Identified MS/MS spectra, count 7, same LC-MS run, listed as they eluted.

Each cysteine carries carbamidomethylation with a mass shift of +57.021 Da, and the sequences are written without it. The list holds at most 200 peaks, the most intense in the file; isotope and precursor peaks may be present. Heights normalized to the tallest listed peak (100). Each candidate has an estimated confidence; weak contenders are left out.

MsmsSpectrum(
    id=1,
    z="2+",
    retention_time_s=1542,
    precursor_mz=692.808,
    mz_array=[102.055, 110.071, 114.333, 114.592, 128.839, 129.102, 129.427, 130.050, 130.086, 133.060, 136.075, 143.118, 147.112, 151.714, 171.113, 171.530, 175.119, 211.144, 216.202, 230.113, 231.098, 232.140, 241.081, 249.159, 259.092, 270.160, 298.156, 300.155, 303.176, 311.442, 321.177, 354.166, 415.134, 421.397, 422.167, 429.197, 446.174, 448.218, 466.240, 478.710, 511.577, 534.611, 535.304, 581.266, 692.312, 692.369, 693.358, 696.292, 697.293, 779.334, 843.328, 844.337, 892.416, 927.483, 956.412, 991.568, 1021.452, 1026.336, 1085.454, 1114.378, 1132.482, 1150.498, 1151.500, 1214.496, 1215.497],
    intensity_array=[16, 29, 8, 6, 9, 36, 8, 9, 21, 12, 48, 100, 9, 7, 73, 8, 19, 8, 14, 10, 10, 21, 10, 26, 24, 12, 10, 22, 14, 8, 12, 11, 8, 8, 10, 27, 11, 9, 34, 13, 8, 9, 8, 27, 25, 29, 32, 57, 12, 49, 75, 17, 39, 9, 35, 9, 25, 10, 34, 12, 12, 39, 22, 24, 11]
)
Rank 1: AVEEIM(ox)DDYAGR - 0.99
Formula: C57H89N15O23S; Share of listed intensity explained: 66%; Backbone bonds with an ion: 10 of 11
Peak annotations: 102.055 [E immonium] | 136.075 [Y immonium] | 143.118 [a2+] | 171.113 [b2+] | 175.119 [y1+] | 231.098 [internal EE-CO] | 232.140 [y2+] | 241.081 [internal EE-H2O] | 259.092 [internal EE] | 300.155 [b3+] | 303.176 [y3+] | 422.167 [y7++] | 429.197 [b4+] | 466.240 [y4+] | 478.710 [y8++] | 581.266 [y5+] | 696.292 [y6+] | 697.293 [y6+ iso1] | 779.334 [y7-CH4SO+] | 843.328 [y7+] | 844.337 [y7+ iso1] | 892.416 [y8-CH4SO+] | 956.412 [y8+] | 1021.452 [y9-CH4SO+] | 1085.454 [y9+] | 1150.498 [y10-CH4SO+] | 1151.500 [y10-CH4SO+ iso1] | 1214.496 [y10+] | 1215.497 [y10+ iso1]

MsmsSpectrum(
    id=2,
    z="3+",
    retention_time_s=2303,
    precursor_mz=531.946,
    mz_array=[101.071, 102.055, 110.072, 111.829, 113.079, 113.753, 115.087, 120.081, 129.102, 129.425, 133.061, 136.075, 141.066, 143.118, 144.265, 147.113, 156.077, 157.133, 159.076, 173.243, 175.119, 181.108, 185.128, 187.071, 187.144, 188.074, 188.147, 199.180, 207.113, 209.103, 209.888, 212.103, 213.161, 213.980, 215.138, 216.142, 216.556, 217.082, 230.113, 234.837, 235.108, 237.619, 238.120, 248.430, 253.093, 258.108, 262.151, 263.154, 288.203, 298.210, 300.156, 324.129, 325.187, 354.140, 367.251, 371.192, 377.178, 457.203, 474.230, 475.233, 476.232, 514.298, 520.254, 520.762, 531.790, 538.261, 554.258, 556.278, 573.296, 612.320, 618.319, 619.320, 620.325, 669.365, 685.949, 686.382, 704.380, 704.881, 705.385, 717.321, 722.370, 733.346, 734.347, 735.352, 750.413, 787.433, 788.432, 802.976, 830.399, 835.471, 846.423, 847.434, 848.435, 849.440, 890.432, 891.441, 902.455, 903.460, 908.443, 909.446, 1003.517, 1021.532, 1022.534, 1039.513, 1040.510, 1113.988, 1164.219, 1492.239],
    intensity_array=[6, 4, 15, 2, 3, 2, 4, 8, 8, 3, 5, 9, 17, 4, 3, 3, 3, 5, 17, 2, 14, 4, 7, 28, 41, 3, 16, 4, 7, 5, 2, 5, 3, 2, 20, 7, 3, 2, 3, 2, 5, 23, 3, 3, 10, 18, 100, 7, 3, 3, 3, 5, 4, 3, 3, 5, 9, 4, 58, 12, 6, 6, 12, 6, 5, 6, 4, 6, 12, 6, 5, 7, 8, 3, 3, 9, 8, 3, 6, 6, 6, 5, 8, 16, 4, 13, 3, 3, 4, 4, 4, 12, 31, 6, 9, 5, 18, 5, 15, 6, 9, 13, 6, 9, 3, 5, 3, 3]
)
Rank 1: ADALLAHDTLVPDSR - 0.99
Formula: C68H112N20O24; Share of listed intensity explained: 65%; Backbone bonds with an ion: 12 of 14
Peak annotations: 110.072 [H immonium] | 157.133 [internal AL-CO] | 159.076 [a2+] | 175.119 [y1+] | 181.108 [internal AH-CO] | 185.128 [internal AL] | 187.071 [b2+] | 187.144 [internal TL-CO] | 188.074 [b2+ iso1] | 209.103 [internal AH] | 213.161 [internal LV] | 215.138 [internal TL] | 216.142 [internal TL iso1] | 217.082 [internal DT] | 230.113 [a3+] | 237.619 [y4++] | 238.120 [y4++ iso1] | 253.093 [internal HD] | 258.108 [b3+] | 262.151 [y2+] | 263.154 [y2+ iso1] | 298.210 [internal ALL] | 300.156 [internal DAL] | 324.129 [internal AHD] | 354.140 [internal HDT] | 371.192 [b4+] | 377.178 [y3+] | 457.203 [y4-NH3+] | 474.230 [y4+] | 475.233 [y4+ iso1] | 476.232 [y4+ iso2] | 520.254 [y9++] | 556.278 [y5-NH3+] | 573.296 [y5+] | 612.320 [y11++] | 686.382 [y6+] | 704.380 [y13++] | 704.881 [y13++ iso1] | 787.433 [y7+] | 788.432 [y7+ iso1] | 890.432 [b9-H2O+] | 891.441 [b9-H2O+ iso1] | 902.455 [y8+] | 903.460 [y8+ iso1] | 908.443 [b9+] | 909.446 [b9+ iso1] | 1003.517 [b10-H2O+] | 1021.532 [b10+] | 1022.534 [b10+ iso1] | 1039.513 [y9+] | 1040.510 [y9+ iso1]

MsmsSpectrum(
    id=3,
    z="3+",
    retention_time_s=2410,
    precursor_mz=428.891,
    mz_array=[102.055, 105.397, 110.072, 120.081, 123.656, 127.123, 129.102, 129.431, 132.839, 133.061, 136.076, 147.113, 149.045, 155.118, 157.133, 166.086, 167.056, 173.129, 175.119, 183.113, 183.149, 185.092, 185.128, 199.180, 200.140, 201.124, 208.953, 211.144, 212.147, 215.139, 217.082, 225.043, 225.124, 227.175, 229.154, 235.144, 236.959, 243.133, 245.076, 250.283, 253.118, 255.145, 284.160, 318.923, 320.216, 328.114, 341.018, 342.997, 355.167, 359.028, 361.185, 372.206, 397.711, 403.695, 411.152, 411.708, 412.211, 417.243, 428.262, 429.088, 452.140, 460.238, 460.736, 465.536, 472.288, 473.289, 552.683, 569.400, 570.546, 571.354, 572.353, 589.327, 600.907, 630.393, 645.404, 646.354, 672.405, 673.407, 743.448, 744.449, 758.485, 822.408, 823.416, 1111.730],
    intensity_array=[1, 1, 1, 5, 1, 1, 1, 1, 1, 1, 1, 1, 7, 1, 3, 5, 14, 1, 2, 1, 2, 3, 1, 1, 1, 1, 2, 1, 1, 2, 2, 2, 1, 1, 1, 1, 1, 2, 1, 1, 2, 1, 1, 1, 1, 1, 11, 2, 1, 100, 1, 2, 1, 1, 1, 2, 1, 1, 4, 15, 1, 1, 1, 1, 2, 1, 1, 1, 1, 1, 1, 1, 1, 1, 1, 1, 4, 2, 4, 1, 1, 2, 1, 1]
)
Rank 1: KAAEHGDLPLSF - 0.90
Formula: C58H89N15O18; Share of listed intensity explained: 10%; Backbone bonds with an ion: 6 of 11
Peak annotations: 102.055 [E immonium] | 110.072 [H immonium] | 120.081 [F immonium] | 166.086 [y1+] | 183.113 [b2-NH3+] | 200.140 [b2+] | 253.118 [y2+] | 355.167 [b7++] | 411.708 [b8++] | 412.211 [b8++ iso1] | 460.238 [b9++] | 460.736 [b9++ iso1] | 822.408 [b8+] | 823.416 [b8+ iso1]

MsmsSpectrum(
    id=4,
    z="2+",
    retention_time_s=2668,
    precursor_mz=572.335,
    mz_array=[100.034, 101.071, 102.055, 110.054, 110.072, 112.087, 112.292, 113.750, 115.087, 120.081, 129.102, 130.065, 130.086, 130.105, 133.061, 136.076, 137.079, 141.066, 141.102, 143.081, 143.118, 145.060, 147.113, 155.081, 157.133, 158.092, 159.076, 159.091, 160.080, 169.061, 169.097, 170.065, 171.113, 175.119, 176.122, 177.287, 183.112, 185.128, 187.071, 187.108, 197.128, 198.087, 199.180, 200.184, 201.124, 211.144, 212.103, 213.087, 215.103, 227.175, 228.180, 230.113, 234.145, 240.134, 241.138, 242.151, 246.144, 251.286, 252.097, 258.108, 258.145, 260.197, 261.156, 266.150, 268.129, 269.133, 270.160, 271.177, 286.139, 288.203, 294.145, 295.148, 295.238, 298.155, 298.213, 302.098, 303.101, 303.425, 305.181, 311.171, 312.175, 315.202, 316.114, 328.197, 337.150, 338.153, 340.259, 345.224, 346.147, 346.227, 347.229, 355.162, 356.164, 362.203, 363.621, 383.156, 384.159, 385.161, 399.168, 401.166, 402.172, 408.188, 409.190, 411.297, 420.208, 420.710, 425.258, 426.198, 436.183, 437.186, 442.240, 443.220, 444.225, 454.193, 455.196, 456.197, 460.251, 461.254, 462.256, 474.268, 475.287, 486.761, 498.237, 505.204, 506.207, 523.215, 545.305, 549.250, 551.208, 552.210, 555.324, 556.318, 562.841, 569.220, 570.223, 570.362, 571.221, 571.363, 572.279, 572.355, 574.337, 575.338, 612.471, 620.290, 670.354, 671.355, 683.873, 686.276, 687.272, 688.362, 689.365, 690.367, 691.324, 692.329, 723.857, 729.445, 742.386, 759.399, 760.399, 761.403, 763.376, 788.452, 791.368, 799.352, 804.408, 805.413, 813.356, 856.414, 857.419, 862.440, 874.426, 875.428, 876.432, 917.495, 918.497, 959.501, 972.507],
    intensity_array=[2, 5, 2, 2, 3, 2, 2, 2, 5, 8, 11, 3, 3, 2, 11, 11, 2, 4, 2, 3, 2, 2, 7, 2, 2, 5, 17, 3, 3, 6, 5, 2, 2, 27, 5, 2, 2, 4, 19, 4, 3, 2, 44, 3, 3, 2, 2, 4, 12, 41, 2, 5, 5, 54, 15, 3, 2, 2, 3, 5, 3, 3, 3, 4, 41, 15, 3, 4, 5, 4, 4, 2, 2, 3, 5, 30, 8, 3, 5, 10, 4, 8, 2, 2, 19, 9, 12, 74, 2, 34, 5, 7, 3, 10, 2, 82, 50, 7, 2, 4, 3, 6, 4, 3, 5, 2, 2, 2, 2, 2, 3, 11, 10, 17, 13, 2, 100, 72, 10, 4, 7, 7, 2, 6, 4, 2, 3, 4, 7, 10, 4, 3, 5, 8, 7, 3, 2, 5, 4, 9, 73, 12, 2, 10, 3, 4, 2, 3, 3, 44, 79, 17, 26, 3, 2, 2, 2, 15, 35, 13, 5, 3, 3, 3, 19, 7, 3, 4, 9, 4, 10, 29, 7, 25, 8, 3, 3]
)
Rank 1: ILLLAAEDASK - 0.99
Formula: C51H90N12O17; Share of listed intensity explained: 14%; Backbone bonds with an ion: 9 of 10
Peak annotations: 102.055 [E immonium] | 129.102 [y1-H2O+] | 130.086 [y1-NH3+] | 130.105 [y1-H2O+ iso1] | 147.113 [y1+] | 199.180 [a2+] | 200.184 [a2+ iso1] | 227.175 [b2+] | 228.180 [b2+ iso1] | 234.145 [y2+] | 305.181 [y3+] | 340.259 [b3+] | 420.208 [y4+] | 549.250 [y5+] | 620.290 [y6+] | 691.324 [y7+] | 692.329 [y7+ iso1] | 804.408 [y8+] | 805.413 [y8+ iso1] | 917.495 [y9+] | 918.497 [y9+ iso1]

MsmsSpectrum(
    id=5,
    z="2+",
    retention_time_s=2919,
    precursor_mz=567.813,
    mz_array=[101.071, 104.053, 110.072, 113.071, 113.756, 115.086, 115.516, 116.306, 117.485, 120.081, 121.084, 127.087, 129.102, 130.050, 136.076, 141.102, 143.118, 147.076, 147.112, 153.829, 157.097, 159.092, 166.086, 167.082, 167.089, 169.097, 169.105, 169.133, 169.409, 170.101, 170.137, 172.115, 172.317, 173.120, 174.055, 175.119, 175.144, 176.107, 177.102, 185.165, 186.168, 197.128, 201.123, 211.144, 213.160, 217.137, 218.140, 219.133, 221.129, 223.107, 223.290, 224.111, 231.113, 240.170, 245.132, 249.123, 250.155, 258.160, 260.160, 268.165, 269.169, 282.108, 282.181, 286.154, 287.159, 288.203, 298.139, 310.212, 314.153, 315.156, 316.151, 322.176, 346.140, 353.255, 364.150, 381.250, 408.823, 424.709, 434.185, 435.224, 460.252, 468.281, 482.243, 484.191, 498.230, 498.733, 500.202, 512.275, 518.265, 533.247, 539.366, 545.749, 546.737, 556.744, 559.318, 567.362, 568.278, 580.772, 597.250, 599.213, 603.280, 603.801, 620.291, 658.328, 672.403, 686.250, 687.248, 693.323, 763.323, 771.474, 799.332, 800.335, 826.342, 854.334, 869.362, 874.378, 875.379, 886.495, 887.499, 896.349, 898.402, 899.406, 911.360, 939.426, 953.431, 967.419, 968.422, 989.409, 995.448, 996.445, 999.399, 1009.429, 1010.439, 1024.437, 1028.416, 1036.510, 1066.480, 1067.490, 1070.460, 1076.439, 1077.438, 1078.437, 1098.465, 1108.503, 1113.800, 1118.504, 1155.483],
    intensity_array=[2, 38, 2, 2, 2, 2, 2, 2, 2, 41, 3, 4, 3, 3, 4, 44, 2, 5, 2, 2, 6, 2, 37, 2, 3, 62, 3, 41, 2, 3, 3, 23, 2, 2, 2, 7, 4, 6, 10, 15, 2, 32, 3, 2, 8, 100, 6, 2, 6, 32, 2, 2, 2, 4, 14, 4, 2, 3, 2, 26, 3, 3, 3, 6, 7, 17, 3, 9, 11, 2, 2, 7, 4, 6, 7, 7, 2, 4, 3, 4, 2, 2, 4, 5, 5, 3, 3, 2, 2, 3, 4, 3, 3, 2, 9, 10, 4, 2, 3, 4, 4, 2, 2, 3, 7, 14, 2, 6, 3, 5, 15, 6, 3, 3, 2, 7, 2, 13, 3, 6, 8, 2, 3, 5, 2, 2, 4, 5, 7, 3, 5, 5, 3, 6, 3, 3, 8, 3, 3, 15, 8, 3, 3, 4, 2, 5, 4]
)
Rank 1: FTDVIVGDLR - 0.90
Formula: C51H83N13O16; Share of listed intensity explained: 12%; Backbone bonds with an ion: 7 of 9
Peak annotations: 120.081 [F immonium] | 121.084 [F immonium iso1] | 175.119 [y1+] | 221.129 [a2+] | 231.113 [b2-H2O+] | 249.123 [b2+] | 288.203 [y2+] | 346.140 [b3-H2O+] | 364.150 [b3+] | 460.252 [y4+] | 559.318 [y5+] | 672.403 [y6+] | 771.474 [y7+] | 886.495 [y8+] | 887.499 [y8+ iso1]

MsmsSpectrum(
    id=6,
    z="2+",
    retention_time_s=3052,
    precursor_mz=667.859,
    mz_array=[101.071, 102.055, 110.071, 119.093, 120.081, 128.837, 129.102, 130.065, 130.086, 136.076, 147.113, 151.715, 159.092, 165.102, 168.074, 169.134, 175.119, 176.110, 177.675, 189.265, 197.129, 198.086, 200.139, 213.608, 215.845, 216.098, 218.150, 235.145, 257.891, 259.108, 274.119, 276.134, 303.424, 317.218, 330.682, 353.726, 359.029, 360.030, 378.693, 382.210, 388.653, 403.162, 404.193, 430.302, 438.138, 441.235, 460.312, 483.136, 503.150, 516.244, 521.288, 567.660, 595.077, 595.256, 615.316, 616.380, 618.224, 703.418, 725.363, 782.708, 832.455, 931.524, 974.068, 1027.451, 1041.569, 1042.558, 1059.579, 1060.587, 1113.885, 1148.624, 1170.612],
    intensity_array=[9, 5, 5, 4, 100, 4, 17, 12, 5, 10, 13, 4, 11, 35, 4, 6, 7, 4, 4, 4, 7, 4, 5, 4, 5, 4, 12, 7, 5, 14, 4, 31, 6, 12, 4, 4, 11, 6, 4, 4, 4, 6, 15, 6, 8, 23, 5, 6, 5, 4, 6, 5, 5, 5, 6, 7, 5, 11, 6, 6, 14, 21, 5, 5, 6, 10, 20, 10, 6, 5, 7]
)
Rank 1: FQQVESWLVAK - 0.99
Formula: C63H95N15O17; Share of listed intensity explained: 56%; Backbone bonds with an ion: 9 of 10
Peak annotations: 101.071 [Q immonium] | 102.055 [E immonium] | 120.081 [F immonium] | 129.102 [y1-H2O+] | 130.086 [y1-NH3+] | 147.113 [y1+] | 159.092 [W immonium] | 200.139 [y2-H2O+] | 218.150 [y2+] | 259.108 [b2-NH3+] | 274.119 [internal SW] | 276.134 [b2+] | 317.218 [y3+] | 403.162 [internal ESW] | 404.193 [b3+] | 430.302 [y4+] | 516.244 [internal ESWL] | 521.288 [y9-H2O++] | 616.380 [y5+] | 703.418 [y6+] | 832.455 [y7+] | 931.524 [y8+] | 1041.569 [y9-H2O+] | 1042.558 [y9-NH3+] | 1059.579 [y9+] | 1060.587 [y9+ iso1]

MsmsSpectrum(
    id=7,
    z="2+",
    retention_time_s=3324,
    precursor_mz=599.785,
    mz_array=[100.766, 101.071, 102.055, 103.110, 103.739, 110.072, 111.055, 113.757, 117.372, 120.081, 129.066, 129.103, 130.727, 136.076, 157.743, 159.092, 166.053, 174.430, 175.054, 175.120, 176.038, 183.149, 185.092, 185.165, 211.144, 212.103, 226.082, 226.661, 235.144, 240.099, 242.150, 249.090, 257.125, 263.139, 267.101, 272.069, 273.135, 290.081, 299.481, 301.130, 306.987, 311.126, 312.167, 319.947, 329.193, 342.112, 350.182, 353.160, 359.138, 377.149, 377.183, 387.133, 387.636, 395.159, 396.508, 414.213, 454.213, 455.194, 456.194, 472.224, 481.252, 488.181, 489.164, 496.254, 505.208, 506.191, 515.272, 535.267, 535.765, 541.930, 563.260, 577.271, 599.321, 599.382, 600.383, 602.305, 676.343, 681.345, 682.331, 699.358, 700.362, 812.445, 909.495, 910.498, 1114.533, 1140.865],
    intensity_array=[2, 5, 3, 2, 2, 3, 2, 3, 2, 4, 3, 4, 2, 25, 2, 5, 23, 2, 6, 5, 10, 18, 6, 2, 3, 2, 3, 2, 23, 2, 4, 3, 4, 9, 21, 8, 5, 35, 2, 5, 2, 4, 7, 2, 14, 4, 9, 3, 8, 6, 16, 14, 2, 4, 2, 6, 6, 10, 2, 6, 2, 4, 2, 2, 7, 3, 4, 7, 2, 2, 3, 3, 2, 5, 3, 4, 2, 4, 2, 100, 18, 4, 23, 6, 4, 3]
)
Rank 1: (fo)-M(ox)NPIPSWPGR - 0.90
Formula: C53H79N15O15S; Share of listed intensity explained: 50%; Backbone bonds with an ion: 8 of 9
Peak annotations: 159.092 [W immonium] | 175.120 [y1+] | 176.038 [b1+] | 183.149 [internal PI-CO] | 185.092 [internal PS] | 211.144 [internal PI] | 212.103 [internal NP] | 226.082 [b2-CH4SO+] | 272.069 [b2-H2O+] | 290.081 [b2+] | 312.167 [y3-NH3+] | 329.193 [y3+] | 350.182 [y6++] | 359.138 [a3+] | 387.133 [b3+] | 515.272 [y4+] | 602.305 [y5+] | 681.345 [y6-H2O+] | 682.331 [y6-NH3+] | 699.358 [y6+] | 700.362 [y6+ iso1] | 812.445 [y7+] | 909.495 [y8+] | 910.498 [y8+ iso1]

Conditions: The study covers Homo sapiens and Mycobacterium tuberculosis H37Rv. Recorded for this sample: material: exhaled breath condensate; extract: total protein, trypsin digest. Protein digestion was performed with trypsin. The instrument was Q Exactive HF-X.